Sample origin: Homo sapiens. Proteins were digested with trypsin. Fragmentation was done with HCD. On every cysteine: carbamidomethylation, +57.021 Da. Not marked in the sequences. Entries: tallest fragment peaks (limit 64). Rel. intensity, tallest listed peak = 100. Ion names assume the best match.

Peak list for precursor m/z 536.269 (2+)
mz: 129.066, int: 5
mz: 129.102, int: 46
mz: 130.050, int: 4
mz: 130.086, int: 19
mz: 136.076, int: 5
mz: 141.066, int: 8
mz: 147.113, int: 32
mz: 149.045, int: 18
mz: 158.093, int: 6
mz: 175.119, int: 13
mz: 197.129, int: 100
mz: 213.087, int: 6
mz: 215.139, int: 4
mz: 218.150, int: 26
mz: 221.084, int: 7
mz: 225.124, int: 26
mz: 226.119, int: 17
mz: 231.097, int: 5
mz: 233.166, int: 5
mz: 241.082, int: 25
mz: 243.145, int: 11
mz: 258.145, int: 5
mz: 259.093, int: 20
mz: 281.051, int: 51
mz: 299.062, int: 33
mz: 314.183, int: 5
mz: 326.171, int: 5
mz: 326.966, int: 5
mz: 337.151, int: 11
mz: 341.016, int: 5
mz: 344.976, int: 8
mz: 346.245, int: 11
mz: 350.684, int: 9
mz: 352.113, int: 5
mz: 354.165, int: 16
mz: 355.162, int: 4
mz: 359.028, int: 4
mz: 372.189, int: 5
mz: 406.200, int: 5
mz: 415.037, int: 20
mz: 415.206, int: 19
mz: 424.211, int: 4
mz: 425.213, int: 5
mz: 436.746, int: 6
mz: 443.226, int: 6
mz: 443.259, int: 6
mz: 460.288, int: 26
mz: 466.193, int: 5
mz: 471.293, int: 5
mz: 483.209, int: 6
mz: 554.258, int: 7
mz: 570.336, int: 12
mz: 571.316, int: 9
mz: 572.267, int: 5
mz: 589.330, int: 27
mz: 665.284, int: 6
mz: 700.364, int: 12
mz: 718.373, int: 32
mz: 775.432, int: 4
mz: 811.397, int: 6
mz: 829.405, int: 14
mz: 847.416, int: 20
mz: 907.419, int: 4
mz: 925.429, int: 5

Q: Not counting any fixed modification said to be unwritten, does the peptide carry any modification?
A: Yes. On the peptide: cyclisation to pyroglutamate on the N-terminus.

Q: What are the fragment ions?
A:
m/z 129.102: y1-H2O
m/z 130.086: y1-NH3
m/z 147.113: y1
m/z 197.129: a2
m/z 218.150: y2
m/z 225.124: b2
m/z 231.097: internal EE-CO
m/z 241.082: internal EE-H2O
m/z 243.145: internal NK
m/z 259.093: internal EE
m/z 314.183: internal NKA
m/z 326.171: a3
m/z 346.245: y3
m/z 350.684: y6-H2O^2
m/z 354.165: b3
m/z 372.189: internal ENK
m/z 415.206: y7-H2O^2
m/z 424.211: y7^2
m/z 443.226: internal ENKA
m/z 443.259: y4-NH3
m/z 460.288: y4
m/z 483.209: b4
m/z 571.316: y5-H2O
m/z 589.330: y5
m/z 700.364: y6-H2O
m/z 718.373: y6
m/z 829.405: y7-H2O
m/z 847.416: y7
m/z 907.419: b8-H2O
m/z 925.429: b8

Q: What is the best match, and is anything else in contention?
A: [Gln->pyro-Glu]-QLEEENKAK, high

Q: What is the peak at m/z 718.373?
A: m/z 718.373 is assigned as y6, that is, the last 6 residues (EENKAK), charge 1+.